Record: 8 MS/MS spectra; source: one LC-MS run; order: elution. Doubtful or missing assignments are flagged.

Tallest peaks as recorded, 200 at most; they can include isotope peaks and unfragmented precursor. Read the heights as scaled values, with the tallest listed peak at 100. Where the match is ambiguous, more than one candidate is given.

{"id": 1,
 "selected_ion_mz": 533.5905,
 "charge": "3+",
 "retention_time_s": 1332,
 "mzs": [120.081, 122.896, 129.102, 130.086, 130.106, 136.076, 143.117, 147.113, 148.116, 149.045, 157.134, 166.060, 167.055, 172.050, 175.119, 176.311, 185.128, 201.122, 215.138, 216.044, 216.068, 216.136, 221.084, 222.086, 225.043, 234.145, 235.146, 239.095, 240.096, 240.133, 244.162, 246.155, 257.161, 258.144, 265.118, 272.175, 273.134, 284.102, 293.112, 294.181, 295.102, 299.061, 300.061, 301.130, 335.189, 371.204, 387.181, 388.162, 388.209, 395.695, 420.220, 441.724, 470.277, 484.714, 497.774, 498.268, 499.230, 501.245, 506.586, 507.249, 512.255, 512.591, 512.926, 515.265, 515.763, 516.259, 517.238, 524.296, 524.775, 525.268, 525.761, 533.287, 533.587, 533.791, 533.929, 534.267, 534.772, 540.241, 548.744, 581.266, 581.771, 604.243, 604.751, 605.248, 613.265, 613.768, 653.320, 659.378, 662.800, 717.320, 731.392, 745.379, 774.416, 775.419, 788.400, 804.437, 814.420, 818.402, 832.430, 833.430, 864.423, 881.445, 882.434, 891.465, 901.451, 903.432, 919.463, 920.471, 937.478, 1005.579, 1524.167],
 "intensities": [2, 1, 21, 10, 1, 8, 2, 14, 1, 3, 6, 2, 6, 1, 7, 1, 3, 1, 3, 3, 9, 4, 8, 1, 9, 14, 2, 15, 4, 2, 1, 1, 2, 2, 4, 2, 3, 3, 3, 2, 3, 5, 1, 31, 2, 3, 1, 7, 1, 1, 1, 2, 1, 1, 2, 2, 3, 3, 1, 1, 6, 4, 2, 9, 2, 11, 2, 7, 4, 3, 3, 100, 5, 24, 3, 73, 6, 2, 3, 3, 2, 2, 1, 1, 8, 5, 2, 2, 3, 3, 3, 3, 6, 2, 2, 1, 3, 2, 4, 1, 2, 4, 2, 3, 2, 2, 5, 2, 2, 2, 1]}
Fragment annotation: 147.113 [y1]; 745.379 [y6]; 882.434 [y7]; 441.724 [y7^2]; 498.268 [y8^2]; 604.243 [b4]; 717.320 [b5]; 484.714 [b7^2]; 548.744 [b8^2]; 613.265 [b9^2]; 662.800 [b10^2]; 129.102 [y1-H2O]; 130.086 [y1-NH3]; 257.161 [y2-H2O]; 258.144 [y2-NH3]; 864.423 [y7-H2O]; 540.241 [b4-CH4SO]; 653.320 [b5-CH4SO]; 512.255 [p-CH4SO^3]; 533.587 [p^3]; 130.106 [y1-H2O+i]; 148.116 [y1+i]; 512.591 [p-CH4SO^3+i]; 512.926 [p-CH4SO^3+2i]; 605.248 [b4+i]; 613.768 [b9^2+i]
Proposed peptide: (ac)-RM(ox)EELHNQEVQK (0.45); or something unlisted (0.55)

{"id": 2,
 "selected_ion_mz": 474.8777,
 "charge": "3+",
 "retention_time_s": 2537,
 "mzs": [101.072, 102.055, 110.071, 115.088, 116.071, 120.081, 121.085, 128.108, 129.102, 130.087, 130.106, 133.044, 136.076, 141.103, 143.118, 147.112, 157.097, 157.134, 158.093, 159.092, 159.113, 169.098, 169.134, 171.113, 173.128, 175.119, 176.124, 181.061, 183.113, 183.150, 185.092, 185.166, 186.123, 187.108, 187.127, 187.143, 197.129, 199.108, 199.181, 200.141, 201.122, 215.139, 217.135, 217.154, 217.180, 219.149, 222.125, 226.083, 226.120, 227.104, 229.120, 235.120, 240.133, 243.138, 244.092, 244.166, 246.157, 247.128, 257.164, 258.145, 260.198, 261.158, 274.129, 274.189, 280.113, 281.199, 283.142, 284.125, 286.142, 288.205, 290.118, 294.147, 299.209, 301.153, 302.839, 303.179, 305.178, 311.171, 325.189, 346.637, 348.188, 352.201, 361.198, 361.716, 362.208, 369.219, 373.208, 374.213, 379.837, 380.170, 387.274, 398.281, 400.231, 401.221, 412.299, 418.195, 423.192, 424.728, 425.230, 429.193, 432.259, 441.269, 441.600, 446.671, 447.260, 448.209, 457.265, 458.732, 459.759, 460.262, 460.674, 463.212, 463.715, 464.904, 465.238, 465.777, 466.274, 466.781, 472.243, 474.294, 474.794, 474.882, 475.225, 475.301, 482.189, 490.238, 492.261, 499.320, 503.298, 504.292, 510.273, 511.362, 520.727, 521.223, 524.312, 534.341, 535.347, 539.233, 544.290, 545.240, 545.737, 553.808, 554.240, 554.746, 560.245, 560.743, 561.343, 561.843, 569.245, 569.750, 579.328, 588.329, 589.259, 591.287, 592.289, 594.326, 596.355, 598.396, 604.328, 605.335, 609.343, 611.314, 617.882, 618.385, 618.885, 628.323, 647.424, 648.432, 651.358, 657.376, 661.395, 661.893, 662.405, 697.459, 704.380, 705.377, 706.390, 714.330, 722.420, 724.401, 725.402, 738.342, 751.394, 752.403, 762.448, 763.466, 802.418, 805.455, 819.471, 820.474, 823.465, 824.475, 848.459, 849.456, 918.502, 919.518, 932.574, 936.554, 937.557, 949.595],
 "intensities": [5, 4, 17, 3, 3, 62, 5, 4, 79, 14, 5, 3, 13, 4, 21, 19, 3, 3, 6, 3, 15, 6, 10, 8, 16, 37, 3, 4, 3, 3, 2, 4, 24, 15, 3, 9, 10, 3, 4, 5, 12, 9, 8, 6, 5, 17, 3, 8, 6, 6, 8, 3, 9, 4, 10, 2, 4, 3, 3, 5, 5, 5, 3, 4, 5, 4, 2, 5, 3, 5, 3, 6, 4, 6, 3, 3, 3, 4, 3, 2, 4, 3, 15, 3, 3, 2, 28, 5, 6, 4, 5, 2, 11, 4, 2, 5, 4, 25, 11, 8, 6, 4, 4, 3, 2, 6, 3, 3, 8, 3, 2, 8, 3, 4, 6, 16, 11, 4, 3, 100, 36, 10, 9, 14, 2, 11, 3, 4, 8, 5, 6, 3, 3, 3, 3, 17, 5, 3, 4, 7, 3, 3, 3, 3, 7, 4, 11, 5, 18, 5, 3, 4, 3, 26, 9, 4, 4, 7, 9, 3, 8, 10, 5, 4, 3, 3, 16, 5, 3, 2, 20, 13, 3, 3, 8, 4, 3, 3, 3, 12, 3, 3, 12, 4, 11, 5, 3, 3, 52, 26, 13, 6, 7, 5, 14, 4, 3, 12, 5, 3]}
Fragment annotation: 175.119 [y1]; 288.205 [y2]; 432.259 [y4]; 503.298 [y5]; 463.212 [y9^2]; 520.727 [y10^2]; 569.245 [y11^2]; 379.837 [y11^3]; 171.113 [b2]; 286.142 [b3]; 158.093 [y1-NH3]; 560.245 [y11-H2O^2]; 143.118 [a2]; 258.145 [a3]; 474.882 [p^3]; 176.124 [y1+i]; 380.170 [y11^3+i]; 463.715 [y9^2+i]; 560.743 [y11-H2O^2+i]; 569.750 [y11^2+i]
Proposed peptide: AVDPDSPAEASGLR plus a calcium ion in place of two protons (+37.947 Da), site not determined (0.40); or something unlisted (0.60)

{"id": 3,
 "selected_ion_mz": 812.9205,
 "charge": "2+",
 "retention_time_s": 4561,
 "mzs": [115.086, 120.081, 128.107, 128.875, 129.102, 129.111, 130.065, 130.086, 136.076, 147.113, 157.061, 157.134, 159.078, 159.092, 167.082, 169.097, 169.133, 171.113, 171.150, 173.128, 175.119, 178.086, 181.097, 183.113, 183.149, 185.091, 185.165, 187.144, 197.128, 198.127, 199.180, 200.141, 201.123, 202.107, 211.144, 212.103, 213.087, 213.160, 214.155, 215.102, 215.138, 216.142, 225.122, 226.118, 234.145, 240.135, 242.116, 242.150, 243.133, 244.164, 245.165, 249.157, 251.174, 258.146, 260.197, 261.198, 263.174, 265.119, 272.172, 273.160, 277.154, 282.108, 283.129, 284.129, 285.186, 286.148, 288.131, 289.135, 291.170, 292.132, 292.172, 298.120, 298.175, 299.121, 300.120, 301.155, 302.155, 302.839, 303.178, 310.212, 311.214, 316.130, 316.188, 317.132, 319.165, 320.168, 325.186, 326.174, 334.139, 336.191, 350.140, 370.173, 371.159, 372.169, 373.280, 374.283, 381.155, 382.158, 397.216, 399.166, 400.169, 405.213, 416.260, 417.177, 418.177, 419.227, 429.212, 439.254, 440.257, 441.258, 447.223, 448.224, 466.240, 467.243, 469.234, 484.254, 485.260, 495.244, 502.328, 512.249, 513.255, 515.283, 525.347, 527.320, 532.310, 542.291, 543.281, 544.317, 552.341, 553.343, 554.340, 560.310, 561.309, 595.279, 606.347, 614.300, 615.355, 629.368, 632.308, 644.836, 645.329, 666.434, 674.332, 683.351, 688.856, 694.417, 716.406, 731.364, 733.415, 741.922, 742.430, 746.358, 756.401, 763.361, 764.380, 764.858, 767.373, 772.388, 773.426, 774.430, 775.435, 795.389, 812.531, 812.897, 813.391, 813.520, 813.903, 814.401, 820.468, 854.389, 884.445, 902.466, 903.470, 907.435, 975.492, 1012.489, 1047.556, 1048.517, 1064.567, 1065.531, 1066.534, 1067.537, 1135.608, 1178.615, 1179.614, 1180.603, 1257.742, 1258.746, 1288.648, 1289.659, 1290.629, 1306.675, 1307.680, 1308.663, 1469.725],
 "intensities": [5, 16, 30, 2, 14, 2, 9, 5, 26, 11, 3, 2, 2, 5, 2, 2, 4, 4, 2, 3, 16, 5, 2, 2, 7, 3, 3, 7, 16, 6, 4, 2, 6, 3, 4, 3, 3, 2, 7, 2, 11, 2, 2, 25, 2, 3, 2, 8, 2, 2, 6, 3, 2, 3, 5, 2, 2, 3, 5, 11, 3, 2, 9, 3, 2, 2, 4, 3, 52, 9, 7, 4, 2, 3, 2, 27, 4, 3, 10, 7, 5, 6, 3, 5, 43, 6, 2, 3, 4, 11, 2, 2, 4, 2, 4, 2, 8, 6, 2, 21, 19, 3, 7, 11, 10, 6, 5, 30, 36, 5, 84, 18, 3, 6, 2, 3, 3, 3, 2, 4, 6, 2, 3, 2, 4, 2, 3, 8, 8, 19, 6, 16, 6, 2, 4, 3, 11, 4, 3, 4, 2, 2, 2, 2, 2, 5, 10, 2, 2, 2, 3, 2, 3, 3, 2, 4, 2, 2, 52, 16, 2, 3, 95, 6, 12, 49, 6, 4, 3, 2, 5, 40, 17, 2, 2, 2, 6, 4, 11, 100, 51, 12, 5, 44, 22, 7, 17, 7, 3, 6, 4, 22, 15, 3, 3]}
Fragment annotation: 175.119 [y1]; 303.178 [y2]; 416.260 [y3]; 544.317 [y4]; 615.355 [y5]; 716.406 [y6]; 773.426 [y7]; 902.466 [y8]; 1065.531 [y9]; 1178.615 [y10]; 1306.675 [y11]; 1469.725 [y12]; 319.165 [b2]; 447.223 [b3]; 560.310 [b4]; 286.148 [y2-NH3]; 756.401 [y7-NH3]; 1288.648 [y11-H2O]; 1289.659 [y11-NH3]; 644.836 [y11-H2O^2]; 645.329 [y11-NH3^2]; 301.155 [b2-H2O]; 429.212 [b3-H2O]; 542.291 [b4-H2O]; 543.281 [b4-NH3]; 128.107 [a1]; 291.170 [a2]; 419.227 [a3]; 532.310 [a4]; 214.155 [int QI-CO]; 242.150 [int QI]; 249.157 [int IY-CO]; 277.154 [int IY]; 405.213 [int YQI]; 136.076 [Y immonium]; 129.111 [a1+i]; 292.172 [a2+i]; 302.155 [b2-H2O+i]; 320.168 [b2+i]; 448.224 [b3+i]; 561.309 [b4+i]; 774.430 [y7+i]; 775.435 [y7+2i]; 903.470 [y8+i]; 1066.534 [y9+i]; 1067.537 [y9+2i]; 1179.614 [y10+i]; 1307.680 [y11+i]
Proposed peptide: (ac)-IYQIYEGTAQIQR (0.80); or something unlisted (0.20)

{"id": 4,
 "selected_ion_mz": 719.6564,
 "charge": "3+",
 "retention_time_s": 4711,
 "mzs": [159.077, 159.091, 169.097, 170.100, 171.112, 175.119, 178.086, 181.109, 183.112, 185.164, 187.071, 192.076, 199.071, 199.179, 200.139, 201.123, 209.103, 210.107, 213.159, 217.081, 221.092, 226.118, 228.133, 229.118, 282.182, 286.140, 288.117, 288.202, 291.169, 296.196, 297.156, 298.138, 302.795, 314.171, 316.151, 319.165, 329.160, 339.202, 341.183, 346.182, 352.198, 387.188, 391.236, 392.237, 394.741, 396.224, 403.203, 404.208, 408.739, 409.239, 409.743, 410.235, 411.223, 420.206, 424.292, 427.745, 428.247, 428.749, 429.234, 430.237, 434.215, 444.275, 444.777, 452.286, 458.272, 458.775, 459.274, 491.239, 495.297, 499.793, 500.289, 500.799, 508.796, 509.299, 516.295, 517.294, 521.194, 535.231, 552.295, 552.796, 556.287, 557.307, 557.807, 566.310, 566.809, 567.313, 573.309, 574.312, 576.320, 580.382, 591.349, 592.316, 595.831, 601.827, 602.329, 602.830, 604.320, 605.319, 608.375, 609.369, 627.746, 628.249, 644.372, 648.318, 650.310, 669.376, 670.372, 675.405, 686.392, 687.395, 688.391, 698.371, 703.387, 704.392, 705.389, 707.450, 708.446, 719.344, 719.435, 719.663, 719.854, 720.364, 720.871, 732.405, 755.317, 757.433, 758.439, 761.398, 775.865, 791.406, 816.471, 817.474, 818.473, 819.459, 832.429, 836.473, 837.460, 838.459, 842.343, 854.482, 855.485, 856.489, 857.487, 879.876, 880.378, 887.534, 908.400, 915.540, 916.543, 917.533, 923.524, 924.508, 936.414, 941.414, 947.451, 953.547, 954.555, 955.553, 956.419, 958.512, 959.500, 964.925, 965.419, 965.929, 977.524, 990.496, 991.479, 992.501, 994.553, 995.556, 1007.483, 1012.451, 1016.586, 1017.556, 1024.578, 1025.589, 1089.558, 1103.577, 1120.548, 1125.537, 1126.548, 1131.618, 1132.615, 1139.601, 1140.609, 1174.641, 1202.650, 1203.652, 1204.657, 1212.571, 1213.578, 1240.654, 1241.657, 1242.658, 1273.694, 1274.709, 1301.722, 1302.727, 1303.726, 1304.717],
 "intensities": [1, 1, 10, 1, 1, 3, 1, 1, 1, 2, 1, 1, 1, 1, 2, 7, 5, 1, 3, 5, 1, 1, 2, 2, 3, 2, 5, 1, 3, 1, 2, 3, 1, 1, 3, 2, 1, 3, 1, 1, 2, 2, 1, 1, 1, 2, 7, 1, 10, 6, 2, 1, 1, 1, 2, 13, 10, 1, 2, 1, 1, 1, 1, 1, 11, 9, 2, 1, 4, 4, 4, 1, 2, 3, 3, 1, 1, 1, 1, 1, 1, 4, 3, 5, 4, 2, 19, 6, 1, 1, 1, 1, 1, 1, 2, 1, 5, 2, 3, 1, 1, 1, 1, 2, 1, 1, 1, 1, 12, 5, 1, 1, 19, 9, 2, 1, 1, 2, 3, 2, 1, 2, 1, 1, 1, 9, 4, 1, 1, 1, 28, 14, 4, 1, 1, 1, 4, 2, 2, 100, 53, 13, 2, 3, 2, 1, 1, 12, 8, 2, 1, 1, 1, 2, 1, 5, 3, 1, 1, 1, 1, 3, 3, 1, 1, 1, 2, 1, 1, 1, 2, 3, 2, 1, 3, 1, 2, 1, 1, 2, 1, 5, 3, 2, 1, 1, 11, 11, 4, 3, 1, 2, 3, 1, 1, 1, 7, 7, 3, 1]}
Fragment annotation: none made
Proposed peptide: none found

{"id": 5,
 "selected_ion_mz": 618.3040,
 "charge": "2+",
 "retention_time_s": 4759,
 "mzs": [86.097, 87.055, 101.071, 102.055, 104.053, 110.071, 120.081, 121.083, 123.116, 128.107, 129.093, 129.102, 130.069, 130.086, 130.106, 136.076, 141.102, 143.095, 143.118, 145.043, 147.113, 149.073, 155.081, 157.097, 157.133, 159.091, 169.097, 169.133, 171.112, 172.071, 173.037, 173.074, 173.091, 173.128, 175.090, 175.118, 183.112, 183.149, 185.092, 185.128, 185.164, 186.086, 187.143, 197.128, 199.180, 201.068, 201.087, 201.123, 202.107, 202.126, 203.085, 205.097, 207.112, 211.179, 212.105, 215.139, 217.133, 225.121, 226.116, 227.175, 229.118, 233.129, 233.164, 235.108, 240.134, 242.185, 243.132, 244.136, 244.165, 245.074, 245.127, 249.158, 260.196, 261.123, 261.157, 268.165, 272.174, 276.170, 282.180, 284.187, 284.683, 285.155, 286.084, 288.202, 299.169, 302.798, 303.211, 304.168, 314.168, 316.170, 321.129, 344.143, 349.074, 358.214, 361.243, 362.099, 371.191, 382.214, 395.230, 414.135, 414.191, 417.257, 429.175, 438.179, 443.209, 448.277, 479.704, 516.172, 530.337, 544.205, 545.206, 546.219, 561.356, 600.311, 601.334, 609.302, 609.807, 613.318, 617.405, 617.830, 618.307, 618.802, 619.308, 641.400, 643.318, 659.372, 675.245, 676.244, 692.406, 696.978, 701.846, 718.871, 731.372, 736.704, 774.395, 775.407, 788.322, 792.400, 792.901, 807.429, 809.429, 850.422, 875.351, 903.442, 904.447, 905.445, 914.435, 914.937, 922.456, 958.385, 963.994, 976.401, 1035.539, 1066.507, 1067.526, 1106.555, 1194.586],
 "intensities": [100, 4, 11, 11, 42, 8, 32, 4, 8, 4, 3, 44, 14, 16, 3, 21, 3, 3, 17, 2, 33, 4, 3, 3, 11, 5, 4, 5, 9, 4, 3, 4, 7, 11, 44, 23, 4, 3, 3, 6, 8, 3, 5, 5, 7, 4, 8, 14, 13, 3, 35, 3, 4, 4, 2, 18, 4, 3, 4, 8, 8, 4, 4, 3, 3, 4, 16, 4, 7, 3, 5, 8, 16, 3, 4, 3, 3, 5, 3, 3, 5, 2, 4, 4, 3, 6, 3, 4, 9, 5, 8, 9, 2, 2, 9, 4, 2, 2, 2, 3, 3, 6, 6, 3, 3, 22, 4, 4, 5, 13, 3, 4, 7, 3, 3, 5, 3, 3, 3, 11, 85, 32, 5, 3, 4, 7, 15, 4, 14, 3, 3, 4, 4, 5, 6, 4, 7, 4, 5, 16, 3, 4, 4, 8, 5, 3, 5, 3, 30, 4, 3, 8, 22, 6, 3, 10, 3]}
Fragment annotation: none made
Proposed peptide: unknown

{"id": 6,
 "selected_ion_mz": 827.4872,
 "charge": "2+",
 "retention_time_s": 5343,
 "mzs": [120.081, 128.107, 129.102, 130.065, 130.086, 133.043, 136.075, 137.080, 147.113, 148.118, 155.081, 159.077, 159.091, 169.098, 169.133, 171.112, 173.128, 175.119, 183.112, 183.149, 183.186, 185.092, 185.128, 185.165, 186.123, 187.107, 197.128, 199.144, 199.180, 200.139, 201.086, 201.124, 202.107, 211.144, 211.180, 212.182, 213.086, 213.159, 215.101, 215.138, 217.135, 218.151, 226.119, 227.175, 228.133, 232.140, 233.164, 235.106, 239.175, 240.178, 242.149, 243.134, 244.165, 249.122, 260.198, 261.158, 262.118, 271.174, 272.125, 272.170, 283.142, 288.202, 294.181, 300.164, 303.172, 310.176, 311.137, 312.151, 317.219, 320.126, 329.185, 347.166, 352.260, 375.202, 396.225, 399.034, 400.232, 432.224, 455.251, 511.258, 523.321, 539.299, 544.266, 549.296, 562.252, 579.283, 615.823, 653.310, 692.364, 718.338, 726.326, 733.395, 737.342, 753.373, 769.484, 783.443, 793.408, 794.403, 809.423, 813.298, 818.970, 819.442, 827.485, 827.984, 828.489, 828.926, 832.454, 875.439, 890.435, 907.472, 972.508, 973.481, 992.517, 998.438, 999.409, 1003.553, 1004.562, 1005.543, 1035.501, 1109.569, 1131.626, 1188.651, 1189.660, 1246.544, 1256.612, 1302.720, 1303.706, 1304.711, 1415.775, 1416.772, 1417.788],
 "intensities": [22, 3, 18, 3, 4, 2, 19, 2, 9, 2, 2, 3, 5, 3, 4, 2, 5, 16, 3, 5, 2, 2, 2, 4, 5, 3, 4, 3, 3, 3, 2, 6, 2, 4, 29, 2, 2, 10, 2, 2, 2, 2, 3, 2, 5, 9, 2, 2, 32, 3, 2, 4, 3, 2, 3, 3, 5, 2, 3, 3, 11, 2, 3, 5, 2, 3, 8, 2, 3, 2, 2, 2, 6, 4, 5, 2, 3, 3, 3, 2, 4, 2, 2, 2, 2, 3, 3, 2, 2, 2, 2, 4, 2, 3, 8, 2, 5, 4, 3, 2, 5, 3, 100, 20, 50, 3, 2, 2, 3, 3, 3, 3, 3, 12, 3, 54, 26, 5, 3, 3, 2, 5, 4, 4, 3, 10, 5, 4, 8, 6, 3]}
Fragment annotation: 175.119 [y1]; 432.224 [y3]; 579.283 [y4]; 692.364 [y5]; 793.408 [y6]; 1003.553 [y8]; 1131.626 [y9]; 1188.651 [y10]; 1302.720 [y11]; 1415.775 [y12]; 239.175 [b2]; 352.260 [b3]; 523.321 [b5]; 562.252 [y4-NH3]; 211.180 [a2]; 818.970 [p-NH3^2]; 827.485 [p^2]; 300.164 [int NGK]; 120.081 [F immonium]; 212.182 [a2+i]; 240.178 [b2+i]; 827.984 [p^2+i]; 1004.562 [y8+i]; 1189.660 [y10+i]; 1416.772 [y12+i]
Proposed peptide: (+26)-LVINGKPITIFQER (0.85); or something unlisted (0.15)
Monoisotopic mass: 1652.9614 Da; Explained intensity: 46%; Cleavages seen: 10 of 13

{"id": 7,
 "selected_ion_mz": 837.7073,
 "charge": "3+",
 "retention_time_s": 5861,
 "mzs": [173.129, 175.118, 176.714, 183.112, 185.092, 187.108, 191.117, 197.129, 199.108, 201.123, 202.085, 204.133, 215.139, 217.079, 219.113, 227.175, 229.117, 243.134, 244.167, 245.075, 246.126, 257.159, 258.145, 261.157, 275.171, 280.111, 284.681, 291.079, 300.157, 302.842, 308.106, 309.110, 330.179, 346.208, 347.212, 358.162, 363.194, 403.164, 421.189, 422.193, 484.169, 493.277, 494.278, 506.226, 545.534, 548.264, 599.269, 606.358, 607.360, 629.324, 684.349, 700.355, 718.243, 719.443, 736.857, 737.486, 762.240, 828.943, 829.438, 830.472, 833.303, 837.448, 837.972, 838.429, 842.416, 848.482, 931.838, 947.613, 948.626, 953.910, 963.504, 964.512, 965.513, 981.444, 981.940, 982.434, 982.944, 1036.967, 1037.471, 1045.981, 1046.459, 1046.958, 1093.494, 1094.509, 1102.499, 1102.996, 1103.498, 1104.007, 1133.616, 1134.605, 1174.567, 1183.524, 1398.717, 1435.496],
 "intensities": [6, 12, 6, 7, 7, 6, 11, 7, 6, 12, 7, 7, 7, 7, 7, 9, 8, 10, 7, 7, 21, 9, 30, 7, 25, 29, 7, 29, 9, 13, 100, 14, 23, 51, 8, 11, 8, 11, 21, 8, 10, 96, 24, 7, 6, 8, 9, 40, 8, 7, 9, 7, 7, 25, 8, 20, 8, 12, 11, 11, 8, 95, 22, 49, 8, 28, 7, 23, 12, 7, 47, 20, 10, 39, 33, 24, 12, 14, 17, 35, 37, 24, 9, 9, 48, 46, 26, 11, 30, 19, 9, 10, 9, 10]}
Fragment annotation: 275.171 [y2]; 346.208 [y3]; 493.277 [y4]; 606.358 [y5]; 719.443 [y6]; 848.482 [y7]; 963.504 [y8]; 1133.616 [y10]; 981.444 [y18^2]; 1102.499 [y20^2]; 308.106 [b2]; 421.189 [b3]; 1435.496 [b13]; 257.159 [y2-H2O]; 258.145 [y2-NH3]; 830.472 [y7-H2O]; 1036.967 [y19-H2O^2]; 1093.494 [y20-H2O^2]; 280.111 [a2]; 191.117 [int FA-CO]; 201.123 [int LD-CO]; 215.139 [int LE-CO]; 217.079 [int ES]; 219.113 [int FA]; 227.175 [int LI]; 229.117 [int LD]; 243.134 [int LE]; 245.075 [int DE]; 261.157 [int IF]; 300.157 [int LEG]; 358.162 [int LDE]; 403.164 [int C(cam)LE]; 309.110 [b2+i]; 347.212 [y3+i]; 422.193 [b3+i]; 494.278 [y4+i]; 607.360 [y5+i]; 964.512 [y8+i]; 965.513 [y8+2i]; 981.940 [y18^2+i]; 982.434 [y18^2+2i]; 982.944 [y18^2+3i]; 1037.471 [y19-H2O^2+i]; 1102.996 [y20^2+i]; 1103.498 [y20^2+2i]; 1104.007 [y20^2+3i]
Proposed peptide: FC(cam)LEGMEESGSEGLDELIFAQK and a sodium ion in place of a proton (+21.982 Da), position not fixed by the fragments (0.90)
Protein's organism: Mus musculus

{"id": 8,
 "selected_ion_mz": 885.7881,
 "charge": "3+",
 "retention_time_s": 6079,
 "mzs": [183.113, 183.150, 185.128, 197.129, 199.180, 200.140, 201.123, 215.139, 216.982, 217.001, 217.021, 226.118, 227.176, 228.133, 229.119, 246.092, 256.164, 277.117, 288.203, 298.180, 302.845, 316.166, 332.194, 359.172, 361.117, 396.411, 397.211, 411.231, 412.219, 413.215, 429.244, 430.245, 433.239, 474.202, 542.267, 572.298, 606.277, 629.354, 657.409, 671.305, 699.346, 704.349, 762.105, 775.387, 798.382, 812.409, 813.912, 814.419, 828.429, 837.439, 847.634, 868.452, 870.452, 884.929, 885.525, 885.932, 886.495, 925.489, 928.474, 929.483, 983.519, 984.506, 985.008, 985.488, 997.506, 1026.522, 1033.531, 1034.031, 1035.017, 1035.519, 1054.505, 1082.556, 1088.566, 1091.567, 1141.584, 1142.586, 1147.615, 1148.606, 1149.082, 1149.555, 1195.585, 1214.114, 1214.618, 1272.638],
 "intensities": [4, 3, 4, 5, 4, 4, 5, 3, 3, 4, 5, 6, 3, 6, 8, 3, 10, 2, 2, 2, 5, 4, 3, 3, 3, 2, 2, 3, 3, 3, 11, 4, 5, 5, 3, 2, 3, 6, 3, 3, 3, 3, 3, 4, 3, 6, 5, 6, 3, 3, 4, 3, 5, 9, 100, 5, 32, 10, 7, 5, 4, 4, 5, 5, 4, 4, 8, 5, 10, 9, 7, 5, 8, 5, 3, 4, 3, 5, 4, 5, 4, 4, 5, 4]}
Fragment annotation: 332.194 [y3]; 433.239 [y4]; 629.354 [y6]; 928.474 [y8]; 813.912 [y14^2]; 870.452 [y15^2]; 984.506 [y17^2]; 1035.017 [y18^2]; 1091.567 [y19^2]; 1148.606 [y20^2]; 1214.114 [y21^2]; 229.119 [b2]; 474.202 [b4]; 814.419 [y7-NH3]; 1026.522 [y18-NH3^2]; 1082.556 [y19-H2O^2]; 671.305 [b6-NH3]; 201.123 [a2]; 359.172 [int MNL]; 361.117 [int DMN]; 929.483 [y8+i]; 985.008 [y17^2+i]; 1035.519 [y18^2+i]; 1214.618 [y21^2+i]
Proposed peptide: IDMNLTDLLGELQRDPW(ox)PVTQGK (0.70); or IDMNLTDLLGELQRDP(ox)WPVTQGK (0.05); or something unlisted (0.25)
Positional isomers that this scan does not fully resolve.

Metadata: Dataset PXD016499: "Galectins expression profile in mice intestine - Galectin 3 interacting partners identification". The specimen is from Mus musculus. The study asks whether glycolipid- and galectin-driven (GL-Lect) endocytosis operates in mouse intestinal enterocytes. Galectins in jejunum enterocyte lysates were enriched with lactose beads and identified by MS. His-tagged galectin-3 bound to jejunum (versus PBS alone) was pulled down with Ni-NTA to identify its binding partners. Sample conditions: strain: C57BL/6; material: jejunum enterocytes. Proteolytic enzyme: trypsin. Fragmentation used: HCD.